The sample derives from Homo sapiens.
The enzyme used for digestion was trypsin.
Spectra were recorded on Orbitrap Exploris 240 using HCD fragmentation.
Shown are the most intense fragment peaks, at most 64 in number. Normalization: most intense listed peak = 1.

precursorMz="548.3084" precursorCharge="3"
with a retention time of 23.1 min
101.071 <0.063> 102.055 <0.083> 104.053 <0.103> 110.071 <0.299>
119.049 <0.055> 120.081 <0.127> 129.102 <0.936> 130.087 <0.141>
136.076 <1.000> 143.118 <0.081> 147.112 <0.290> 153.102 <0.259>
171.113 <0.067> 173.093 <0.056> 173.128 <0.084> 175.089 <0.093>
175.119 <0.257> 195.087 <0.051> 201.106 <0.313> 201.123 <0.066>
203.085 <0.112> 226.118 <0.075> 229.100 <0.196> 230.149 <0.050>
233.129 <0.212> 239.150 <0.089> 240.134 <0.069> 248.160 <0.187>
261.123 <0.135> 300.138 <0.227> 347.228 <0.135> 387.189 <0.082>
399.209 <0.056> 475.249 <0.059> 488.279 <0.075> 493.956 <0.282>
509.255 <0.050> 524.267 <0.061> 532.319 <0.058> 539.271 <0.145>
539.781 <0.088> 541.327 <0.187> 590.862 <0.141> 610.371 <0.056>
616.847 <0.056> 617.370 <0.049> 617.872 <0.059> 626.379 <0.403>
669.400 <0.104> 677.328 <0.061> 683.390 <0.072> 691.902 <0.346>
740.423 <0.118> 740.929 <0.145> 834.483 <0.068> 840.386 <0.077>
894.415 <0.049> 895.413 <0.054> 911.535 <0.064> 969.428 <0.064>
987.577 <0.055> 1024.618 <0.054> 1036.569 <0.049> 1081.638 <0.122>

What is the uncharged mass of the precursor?
Subtract 1.00728 from the m/z and multiply the result by 3: 1641.903 Da.

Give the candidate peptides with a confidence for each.
YPMAVGLNKGHKVTK (0.99)

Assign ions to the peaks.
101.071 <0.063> [?] 102.055 <0.083> [?] 104.053 <0.103> [immonium M] 110.071 <0.299> [immonium H]
119.049 <0.055> [?] 120.081 <0.127> [?] 129.102 <0.936> [y1-18] 130.087 <0.141> [y1-17]
136.076 <1.000> [immonium Y] 143.118 <0.081> [internal AV-28] 147.112 <0.290> [y1] 153.102 <0.259> [?]
171.113 <0.067> [internal AV] 173.093 <0.056> [?] 173.128 <0.084> [internal VT-28] 175.089 <0.093> [internal MA-28]
175.119 <0.257> [?] 195.087 <0.051> [internal GH] 201.106 <0.313> [internal PM-28] 201.123 <0.066> [internal VT]
203.085 <0.112> [internal MA] 226.118 <0.075> [?] 229.100 <0.196> [internal PM] 230.149 <0.050> [y2-18]
233.129 <0.212> [a2] 239.150 <0.089> [?] 240.134 <0.069> [?] 248.160 <0.187> [y2]
261.123 <0.135> [b2] 300.138 <0.227> [internal PMA] 347.228 <0.135> [y3] 387.189 <0.082> [?]
399.209 <0.056> [?] 475.249 <0.059> [?] 488.279 <0.075> [?] 493.956 <0.282> [y14^3+]
509.255 <0.050> [?] 524.267 <0.061> [?] 532.319 <0.058> [y10-18^2+] 539.271 <0.145> [?]
539.781 <0.088> [?] 541.327 <0.187> [y10^2+] 590.862 <0.141> [y11^2+] 610.371 <0.056> [?]
616.847 <0.056> [?] 617.370 <0.049> [y12-18^2+] 617.872 <0.059> [y12-17^2+] 626.379 <0.403> [y12^2+]
669.400 <0.104> [y6] 677.328 <0.061> [?] 683.390 <0.072> [y13-17^2+] 691.902 <0.346> [y13^2+]
740.423 <0.118> [y14^2+] 740.929 <0.145> [y14^2+ 13C] 834.483 <0.068> [?] 840.386 <0.077> [?]
894.415 <0.049> [?] 895.413 <0.054> [?] 911.535 <0.064> [y8] 969.428 <0.064> [?]
987.577 <0.055> [?] 1024.618 <0.054> [y9] 1036.569 <0.049> [?] 1081.638 <0.122> [y10]